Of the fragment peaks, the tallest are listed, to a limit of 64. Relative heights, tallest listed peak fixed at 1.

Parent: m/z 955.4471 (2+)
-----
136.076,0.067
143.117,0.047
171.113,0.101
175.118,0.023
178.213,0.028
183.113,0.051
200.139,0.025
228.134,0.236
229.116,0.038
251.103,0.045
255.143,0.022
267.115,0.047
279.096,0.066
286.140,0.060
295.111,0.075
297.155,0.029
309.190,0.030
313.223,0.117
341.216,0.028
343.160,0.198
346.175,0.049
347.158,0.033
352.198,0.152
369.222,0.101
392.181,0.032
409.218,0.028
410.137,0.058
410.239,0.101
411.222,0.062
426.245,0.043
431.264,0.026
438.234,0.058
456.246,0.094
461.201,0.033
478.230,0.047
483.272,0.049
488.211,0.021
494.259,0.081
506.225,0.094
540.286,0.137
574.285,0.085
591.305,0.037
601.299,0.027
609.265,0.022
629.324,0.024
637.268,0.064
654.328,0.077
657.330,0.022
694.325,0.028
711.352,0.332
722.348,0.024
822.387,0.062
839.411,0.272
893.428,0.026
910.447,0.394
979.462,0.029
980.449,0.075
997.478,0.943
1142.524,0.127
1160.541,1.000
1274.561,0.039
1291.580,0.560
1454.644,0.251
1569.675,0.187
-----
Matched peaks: y1 +R (175.118); y3 +PP (369.222); y4 +G (426.245); y6 +GG (540.286); y7 +N (654.328); y8 +G (711.352); y9 +Q (839.411); y10 +A (910.447); y11 +S (997.478); y12 +Y (1160.541); y13 +M (1291.580); y14 +Y (1454.644); y15 +D (1569.675); b2 +LG (171.113); b3 +G (228.134); b4 +L (341.216); b5 +D (456.246); y2-NH3 (255.143); y3-NH3 (352.198); y4-NH3 (409.218); y8-NH3 (694.325); y9-NH3 (822.387); y10-NH3 (893.428); y11-H2O (979.462); y11-NH3 (980.449); y12-H2O (1142.524); y13-NH3 (1274.561); b5-H2O (438.234); b6-H2O (601.299); a2 (143.117); a3 (200.139); a4 (313.223); LD internal (229.116); YS internal (251.103); YM-CO internal (267.115); DY internal (279.096); GLD internal (286.140); YM internal (295.111); GGLD internal (343.160); LDY internal (392.181); DYM internal (410.137); immonium Y (136.076)
What it could be: {"LGGLDYMYSAQGNGGGPPR": 0.99}
Molecular formula: C82H124N24O27S | Explained intensity: 86% | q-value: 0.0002

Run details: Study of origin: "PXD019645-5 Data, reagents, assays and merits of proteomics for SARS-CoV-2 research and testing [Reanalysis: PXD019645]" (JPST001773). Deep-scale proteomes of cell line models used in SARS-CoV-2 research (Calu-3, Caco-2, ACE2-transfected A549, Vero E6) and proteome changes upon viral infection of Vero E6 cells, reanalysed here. Digestion protease: trypsin. Instrument used: Orbitrap Fusion Lumos.